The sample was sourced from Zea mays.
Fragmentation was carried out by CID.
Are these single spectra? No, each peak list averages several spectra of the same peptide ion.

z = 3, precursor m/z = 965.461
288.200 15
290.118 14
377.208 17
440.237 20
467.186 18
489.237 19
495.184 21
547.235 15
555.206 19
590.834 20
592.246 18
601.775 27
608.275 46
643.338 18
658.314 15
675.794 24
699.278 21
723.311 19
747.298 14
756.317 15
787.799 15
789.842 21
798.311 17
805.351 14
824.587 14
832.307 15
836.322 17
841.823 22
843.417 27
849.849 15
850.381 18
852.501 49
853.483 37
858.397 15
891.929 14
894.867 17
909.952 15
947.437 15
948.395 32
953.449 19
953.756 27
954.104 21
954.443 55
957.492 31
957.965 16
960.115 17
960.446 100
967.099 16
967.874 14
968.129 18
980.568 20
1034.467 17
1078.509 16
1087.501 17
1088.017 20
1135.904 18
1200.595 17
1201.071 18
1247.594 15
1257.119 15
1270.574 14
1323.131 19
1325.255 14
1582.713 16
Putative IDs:
1) NHNEINQMDIDDSSTSLQNITHVIR - 90%
Mods: none
Intensity explained: 22%
Fragment matches:
  288.200 y2+
  852.501 y7+
  980.568 y8+
  590.834 y10++
  843.417 y15++
  957.492 y17++
  1200.595 y21++
  495.184 b4+
  608.275 b5+
  850.381 b7+
  1078.509 y19-NH3++
  798.311 b14-H2O++